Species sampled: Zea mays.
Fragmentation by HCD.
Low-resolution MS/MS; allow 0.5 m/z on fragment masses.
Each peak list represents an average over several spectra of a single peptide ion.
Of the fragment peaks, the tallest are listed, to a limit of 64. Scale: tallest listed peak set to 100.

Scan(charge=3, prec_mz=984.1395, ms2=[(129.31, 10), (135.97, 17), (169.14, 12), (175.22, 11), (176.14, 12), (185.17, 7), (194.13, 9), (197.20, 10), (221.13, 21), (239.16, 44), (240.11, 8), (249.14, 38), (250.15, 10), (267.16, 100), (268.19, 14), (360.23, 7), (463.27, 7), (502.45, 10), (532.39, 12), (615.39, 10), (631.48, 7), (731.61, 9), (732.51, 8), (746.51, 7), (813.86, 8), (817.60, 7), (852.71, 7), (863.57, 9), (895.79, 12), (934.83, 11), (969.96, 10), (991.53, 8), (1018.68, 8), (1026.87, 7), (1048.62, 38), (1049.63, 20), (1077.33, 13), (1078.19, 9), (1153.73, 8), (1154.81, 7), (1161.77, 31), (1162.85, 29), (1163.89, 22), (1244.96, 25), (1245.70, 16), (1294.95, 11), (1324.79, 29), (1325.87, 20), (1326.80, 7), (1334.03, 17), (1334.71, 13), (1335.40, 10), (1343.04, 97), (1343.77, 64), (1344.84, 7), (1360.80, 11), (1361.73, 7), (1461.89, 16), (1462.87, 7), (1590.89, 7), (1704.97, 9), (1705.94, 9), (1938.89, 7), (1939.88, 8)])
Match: HEPVYGDTIAYNEHYLGQMTELLTR (99%)
Mods: none | Elemental formula: C131H196N34O42S | Theoretical neutral mass: 2949.3967 Da | Share of listed intensity explained: 62% | Cleavages seen: 18 of 24 | Residues the ladder does not order: H1-E2, P3-V4, Y5-D7, L22-T24
Fragment matches:
* 175.22 = y1
* 502.45 = y4
* 631.48 = y5
* 732.51 = y6
* 863.57 = y7
* 991.53 = y8
* 1048.62 = y9
* 1161.77 = y10
* 1324.79 = y11
* 1461.89 = y12
* 731.61 = y12++
* 1590.89 = y13
* 1704.97 = y14
* 934.83 = y15++
* 1938.89 = y16
* 969.96 = y16++
* 1026.87 = y17++
* 1077.33 = y18++
* 1244.96 = y21++
* 1343.04 = y23++
* 267.16 = b2
* 463.27 = b4
* 1360.80 = b12
* 813.86 = b14++
* 249.14 = b2-H2O
* 239.16 = a2
* 895.79 = b15++ or y23+++
* 1049.63 = y9 13C
* 1325.87 = y11 13C
* 1361.73 = b12 13C
* 1462.87 = y12 13C
* 1705.94 = y14 13C
* 1939.88 = y16 13C